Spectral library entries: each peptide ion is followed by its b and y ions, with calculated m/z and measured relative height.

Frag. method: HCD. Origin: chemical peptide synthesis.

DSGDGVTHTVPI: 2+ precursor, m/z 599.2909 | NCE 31
132.1019 1 y1
203.0663 5 b2
229.1547 100 y2
260.0877 1 b3
328.2231 1 y3
375.1147 2 b4
432.1361 1 b5
435.6830 1 b9++
485.2173 1 b10++
531.2045 1 b6
533.7437 1 b11++
566.3297 1 y5
632.2522 1 b7
667.3774 1 y6
769.3111 3 b8
823.4672 1 y8
870.3588 13 b9
938.4942 1 y9
969.4272 21 b10
995.5156 2 y10

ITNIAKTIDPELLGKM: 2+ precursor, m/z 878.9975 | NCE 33
150.0583 6 y1
215.1390 12 b2
278.1533 33 y2
329.1819 78 b3
335.1747 59 y3
442.2660 24 b4
448.2588 34 y4
513.3031 30 b5
561.3429 22 y5
598.8297 15 b11++
641.3981 9 b6
655.3718 11 b12++
742.4457 23 b7
787.4382 100 y7
822.4554 10 y15++
855.5298 10 b8
902.4652 17 y8
970.5568 51 b9
1116.5969 26 y10
1196.6521 35 b11
1244.6919 25 y11
1309.7362 17 b12
1315.7290 33 y12
1422.8203 10 b13

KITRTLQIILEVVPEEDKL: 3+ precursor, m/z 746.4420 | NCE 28
132.1019 2 y1
260.1969 5 y2
365.6845 13 y6++
375.2238 5 y3
415.2187 4 y7++
421.2664 17 b7++
477.8084 64 b8++
504.2664 3 y4
534.3504 61 b9++
590.8925 32 b10++
633.3090 2 y5
655.4138 58 b11++
704.9479 38 b12++
713.4669 2 b6
730.3618 100 y6
754.4822 14 b13++
829.4302 30 y7
841.5254 10 b7
928.4986 20 y8
954.6095 21 b8
989.5646 2 b17++
998.5699 5 y17++
1055.1119 2 y18++
1057.5411 21 y9
1067.6935 12 b9
1170.6252 21 y10
1180.7776 3 b10
1283.7094 3 y11
1309.8202 3 b11

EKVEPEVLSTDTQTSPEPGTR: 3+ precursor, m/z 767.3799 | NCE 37
175.1190 10 y1
215.6241 3 y4++
258.1448 8 b2
328.6718 7 y6++
333.1881 4 y3
356.6792 1 b6++
357.2133 13 b3
372.1878 2 y7++
406.2134 1 b7++
430.2408 100 y4
462.7555 1 b8++
486.2558 13 b4
559.2834 6 y5
583.3086 4 b5
645.3021 1 y12++
656.3362 80 y6
664.8326 1 b12++
712.3512 7 b6
743.3682 42 y7
745.3601 3 y14++
811.4196 12 b7
844.4159 45 y8
924.5037 6 b8
972.4633 10 y18++
972.4745 10 y9
1011.5357 2 b9
1073.5222 6 y10
1112.5834 1 b10
1188.5491 4 y11
1227.6104 4 b11
1289.5968 2 y12
1328.6580 1 b12
1376.6288 3 y13

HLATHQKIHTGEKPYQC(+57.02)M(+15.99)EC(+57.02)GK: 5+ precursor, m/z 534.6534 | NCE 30
147.1128 24 y1
204.1343 37 y2
251.1503 92 b2
280.6506 44 b5++
322.1874 17 b3
344.6799 54 b6++
356.2017 100 b9+++
364.1649 62 y3
389.8842 52 b10+++
400.6404 23 y6++
408.7274 20 b7++
423.2350 46 b4
451.9056 24 b12+++
464.6697 16 y7++
465.2694 19 b8++
493.2075 50 y4
494.6039 22 b13+++
533.7989 73 b9++
623.9955 19 b16+++
640.2429 31 y5
658.7752 22 y10++
661.3025 33 y16+++
677.3390 40 b17+++
703.9886 25 y17+++
751.8073 57 y12++
800.2736 83 y6
802.3311 41 y13++
928.3322 17 y7

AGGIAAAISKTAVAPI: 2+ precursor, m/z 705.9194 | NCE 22
132.1019 1 y1
186.0873 1 b3
229.1547 100 y2
299.1714 4 b4
300.1918 25 y3
370.2085 5 b5
399.2602 1 y4
441.2456 6 b6
470.2973 1 y5
506.7929 2 b12++
512.2827 8 b7
521.3188 1 y11++
556.3271 4 b13++
556.8373 2 y12++
571.3450 1 y6
591.8457 4 b14++
625.3668 7 b8
640.3721 2 b15++
699.4399 2 y7
712.3988 2 b9
786.4720 6 y8
840.4938 1 b10
899.5560 4 y9
941.5414 1 b11
970.5931 4 y10
1012.5786 3 b12
1041.6302 3 y11
1111.6470 12 b13
1112.6674 7 y12
1182.6841 30 b14

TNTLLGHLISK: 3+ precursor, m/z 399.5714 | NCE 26
147.1128 17 y1
216.0979 64 b2
234.1448 48 y2
299.1896 23 y5++
317.1456 8 b3
327.7003 39 y6++
347.2289 20 y3
384.2423 95 y7++
440.7844 28 y8++
460.3130 29 y4
491.3082 33 y9++
548.3297 9 y10++
597.3719 16 y5
654.3933 93 y6
767.4774 100 y7
880.5615 13 y8

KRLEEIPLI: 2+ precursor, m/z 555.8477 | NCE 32
132.1019 35 y1
245.1860 20 y2
342.2387 44 y3
385.2320 7 b6++
433.7584 57 b7++
490.3004 13 b8++
527.3300 4 b4
656.3726 48 b5
769.4567 100 b6
979.5935 30 b8